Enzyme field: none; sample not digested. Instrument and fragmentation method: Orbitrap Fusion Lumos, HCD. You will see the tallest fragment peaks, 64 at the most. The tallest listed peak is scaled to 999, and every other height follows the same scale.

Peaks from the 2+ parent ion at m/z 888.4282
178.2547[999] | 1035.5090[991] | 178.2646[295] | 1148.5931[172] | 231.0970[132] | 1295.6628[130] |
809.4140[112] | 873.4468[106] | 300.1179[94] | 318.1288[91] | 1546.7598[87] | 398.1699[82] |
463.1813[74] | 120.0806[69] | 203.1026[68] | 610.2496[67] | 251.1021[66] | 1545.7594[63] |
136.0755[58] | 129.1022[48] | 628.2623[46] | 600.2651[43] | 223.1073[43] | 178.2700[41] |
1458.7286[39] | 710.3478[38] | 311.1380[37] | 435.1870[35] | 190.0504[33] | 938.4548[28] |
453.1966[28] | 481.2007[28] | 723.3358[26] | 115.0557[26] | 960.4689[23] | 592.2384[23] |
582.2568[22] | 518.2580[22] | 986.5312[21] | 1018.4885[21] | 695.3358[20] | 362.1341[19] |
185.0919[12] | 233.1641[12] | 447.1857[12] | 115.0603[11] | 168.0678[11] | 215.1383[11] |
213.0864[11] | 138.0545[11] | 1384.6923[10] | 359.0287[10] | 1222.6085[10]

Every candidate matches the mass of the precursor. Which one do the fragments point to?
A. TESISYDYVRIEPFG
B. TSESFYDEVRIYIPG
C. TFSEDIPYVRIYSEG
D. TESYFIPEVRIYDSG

TESYFIPEVRIYDSG, labeled D.

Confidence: very high, 99%
Identified fragments: 710.3478 [y6], 809.4140 [y7], 938.4548 [y8], 1035.5090 [y9], 518.2580 [y9(2+)], 1148.5931 [y10], 1295.6628 [y11], 1458.7286 [y12], 1545.7594 [y13], 231.0970 [b2], 318.1288 [b3], 628.2623 [b5], 1222.6085 [b10], 1018.4885 [y9-NH3], 213.0864 [b2-H2O], 300.1179 [b3-H2O], 463.1813 [b4-H2O], 610.2496 [b5-H2O], 723.3358 [b6-H2O], 203.1026 [a2], 600.2651 [a5], 223.1073 [internal-SY-CO], 251.1021 [internal-SY], 311.1380 [internal-YF], 398.1699 [internal-SYF], 120.0806 [immonium F], 136.0755 [immonium Y], 1546.7598 [y13 iso1]